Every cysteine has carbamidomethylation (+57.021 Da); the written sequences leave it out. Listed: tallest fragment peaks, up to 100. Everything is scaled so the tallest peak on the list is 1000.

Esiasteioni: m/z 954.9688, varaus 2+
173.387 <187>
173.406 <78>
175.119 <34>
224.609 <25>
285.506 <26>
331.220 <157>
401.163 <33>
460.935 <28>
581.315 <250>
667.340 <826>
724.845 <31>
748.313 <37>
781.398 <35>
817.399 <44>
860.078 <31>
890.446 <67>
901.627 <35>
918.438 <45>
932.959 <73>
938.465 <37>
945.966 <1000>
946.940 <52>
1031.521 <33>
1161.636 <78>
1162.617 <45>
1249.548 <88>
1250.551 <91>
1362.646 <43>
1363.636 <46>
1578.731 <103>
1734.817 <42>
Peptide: EFAIDGDLLTTSEADRR
Confidence: fairly high
PTMs: none; Calculated mass: 1907.9225 Da; Precursor mass error: +0.3 ppm; Share of listed intensity explained: 72%; Precursor neutral mass: 1907.923 Da; Order taken from the database: F2-A3, G6-D7, L8-D15
Fragment matches: y1 175.12, y2 331.22, y10++ 581.32, y12++ 667.34, y13++ 724.85, b7 748.31, y14++ 781.40, y16++ 890.45, y8-NH3 918.44, parent-H2O++ 945.97, y9-NH3 1031.52, b15 1578.73, b16 1734.82

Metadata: Taxonomy: Ferrimicrobium acidiphilum DSM 19497. Enzyme: trypsin. The mass spectrometer used was Orbitrap Fusion, with HCD as the fragmentation method.